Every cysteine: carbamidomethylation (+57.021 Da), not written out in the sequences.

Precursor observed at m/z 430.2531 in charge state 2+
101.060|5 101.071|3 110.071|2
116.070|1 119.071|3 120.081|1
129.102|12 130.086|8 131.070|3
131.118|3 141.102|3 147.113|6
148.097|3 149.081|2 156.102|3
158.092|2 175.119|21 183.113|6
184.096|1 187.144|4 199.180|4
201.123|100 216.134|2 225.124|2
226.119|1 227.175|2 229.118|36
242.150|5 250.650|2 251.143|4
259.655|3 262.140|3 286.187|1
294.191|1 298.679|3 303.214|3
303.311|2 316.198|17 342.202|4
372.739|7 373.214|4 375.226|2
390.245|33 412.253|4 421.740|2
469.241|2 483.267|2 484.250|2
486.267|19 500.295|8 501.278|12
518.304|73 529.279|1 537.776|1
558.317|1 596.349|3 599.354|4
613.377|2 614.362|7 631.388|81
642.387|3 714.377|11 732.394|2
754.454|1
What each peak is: 175.119 [y1], 303.214 [y2], 390.245 [y3], 518.304 [y4], 259.655 [y4++], 631.388 [y5], 316.198 [y5++], 372.739 [y6++], 229.118 [b2], 342.202 [b3], 158.092 [y1-NH3], 286.187 [y2-NH3], 500.295 [y4-H2O], 501.278 [y4-NH3], 250.650 [y4-H2O++], 251.143 [y4-NH3++], 613.377 [y5-H2O], 614.362 [y5-NH3], 201.123 [a2], 421.740 [p-NH3++], 199.180 [LL-CO internal], 216.134 [SK internal], 227.175 [LL internal], 242.150 [LQ internal], 101.071 [immonium Q]
Putative IDs:
  DLLQSKR: confident, 99%
PTMs: none | Calculated mass: 858.4923 Da | Protein match: Acetyl-CoA carboxylase 1 (ACACA, Q13085) | Location: 1581-1587 | Measured neutral mass: 858.492 Da | Residues the ladder does not order: none
Likely also present: RLTDLDK [z=2] - 147.113 [y1], 262.140 [y2], 375.226 [y3], 486.267 [b4], 599.354 [b5], 714.377 [b6]

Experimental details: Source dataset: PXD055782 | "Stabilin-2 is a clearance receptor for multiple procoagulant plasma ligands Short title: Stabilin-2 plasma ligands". Source species: Homo sapiens. Recorded for this sample: material: cultured cells incubated with human plasma; treatment: human plasma and biotin (TurboID proximity labeling); extract: streptavidin pull-down of biotinylated proteins. Protease for the digest: trypsin. Precursors were fragmented using HCD; instrument: Q Exactive.